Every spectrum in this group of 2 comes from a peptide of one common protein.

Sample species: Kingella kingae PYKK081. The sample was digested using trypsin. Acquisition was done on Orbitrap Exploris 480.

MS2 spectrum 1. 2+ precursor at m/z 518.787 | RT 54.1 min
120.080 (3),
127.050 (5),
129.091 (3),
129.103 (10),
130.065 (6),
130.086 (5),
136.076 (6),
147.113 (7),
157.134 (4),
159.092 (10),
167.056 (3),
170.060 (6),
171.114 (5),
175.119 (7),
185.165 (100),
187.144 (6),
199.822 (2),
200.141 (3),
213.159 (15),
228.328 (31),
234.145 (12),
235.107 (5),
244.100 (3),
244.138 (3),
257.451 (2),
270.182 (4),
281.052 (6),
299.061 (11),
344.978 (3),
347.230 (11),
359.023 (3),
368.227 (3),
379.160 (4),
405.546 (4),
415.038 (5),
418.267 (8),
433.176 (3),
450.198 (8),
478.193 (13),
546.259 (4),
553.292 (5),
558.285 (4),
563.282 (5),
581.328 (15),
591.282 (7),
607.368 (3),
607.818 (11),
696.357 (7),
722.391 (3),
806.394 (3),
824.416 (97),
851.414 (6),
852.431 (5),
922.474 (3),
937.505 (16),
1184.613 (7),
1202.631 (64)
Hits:
1) VIGADYALSK 0.99
Peak assignments: a2+ 185.17, y8+ 824.42, y9+ 937.51, b2+ 213.16, y5+ 581.33, y2+ 234.15, y3+ 347.23, y1-H2O+ 129.10, y4+ 418.27, y1+ 147.11, y6+ 696.36, imm Y 136.08, y1-NH3+ 130.09, int(YA) 235.11, int(IG) 171.11, b3+ 270.18

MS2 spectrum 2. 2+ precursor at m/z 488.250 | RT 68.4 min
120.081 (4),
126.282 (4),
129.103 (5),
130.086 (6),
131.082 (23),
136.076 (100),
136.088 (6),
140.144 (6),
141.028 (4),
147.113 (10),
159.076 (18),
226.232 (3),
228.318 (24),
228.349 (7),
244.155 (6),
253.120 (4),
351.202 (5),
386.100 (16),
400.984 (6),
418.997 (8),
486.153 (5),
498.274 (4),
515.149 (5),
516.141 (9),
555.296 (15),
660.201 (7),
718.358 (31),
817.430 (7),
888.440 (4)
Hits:
1) SAVYGFGFK 0.99
Peak assignments: imm Y 136.08, y6+ 718.36, a2+ 131.08, b2+ 159.08, y5+ 555.30, y1+ 147.11, y7+ 817.43, y1-NH3+ 130.09, y3+ 351.20, y1-H2O+ 129.10, imm F 120.08, y4+ 498.27

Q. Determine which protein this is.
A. Porin (porB_2, A0AAX2J0L4).

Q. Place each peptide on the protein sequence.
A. SAVYGFGFK (264-272), VIGADYALSK (289-298).

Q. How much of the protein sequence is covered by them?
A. In residues: 19 of 332, or 6%.